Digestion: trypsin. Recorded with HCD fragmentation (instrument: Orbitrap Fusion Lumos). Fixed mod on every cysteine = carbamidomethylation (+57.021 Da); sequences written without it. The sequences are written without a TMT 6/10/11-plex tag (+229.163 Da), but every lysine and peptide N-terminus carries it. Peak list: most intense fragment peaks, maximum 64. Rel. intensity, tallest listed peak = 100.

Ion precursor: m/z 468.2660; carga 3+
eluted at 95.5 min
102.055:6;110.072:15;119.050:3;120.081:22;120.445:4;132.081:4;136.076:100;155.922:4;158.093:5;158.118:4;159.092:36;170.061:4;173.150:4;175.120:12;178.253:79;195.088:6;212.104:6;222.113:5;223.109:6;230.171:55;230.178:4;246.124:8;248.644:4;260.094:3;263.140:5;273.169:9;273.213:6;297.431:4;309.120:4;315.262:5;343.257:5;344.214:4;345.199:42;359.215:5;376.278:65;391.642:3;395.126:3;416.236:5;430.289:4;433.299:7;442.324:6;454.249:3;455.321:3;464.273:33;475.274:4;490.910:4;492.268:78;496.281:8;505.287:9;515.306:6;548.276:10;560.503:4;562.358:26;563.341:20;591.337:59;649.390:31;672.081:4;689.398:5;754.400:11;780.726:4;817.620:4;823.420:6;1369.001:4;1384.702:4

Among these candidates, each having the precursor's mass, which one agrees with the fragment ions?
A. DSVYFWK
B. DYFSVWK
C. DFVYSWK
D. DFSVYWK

C, peptide DFVYSWK. Matching b and y ions: 3 for A, 3 for B, 7 for C and 4 for D.

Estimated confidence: very high
Annotated peaks: {"376.278": "y1", "562.358": "y2", "649.390": "y3", "345.199": "b1", "492.268": "b2", "591.337": "b3", "754.400": "b4", "273.169": "y2-NH3(2+)", "823.420": "b5-H2O", "464.273": "a2", "563.341": "a3", "263.140": "int(VY)", "120.081": "F immonium", "136.076": "Y immonium", "159.092": "W immonium", "230.171": "whole tag"}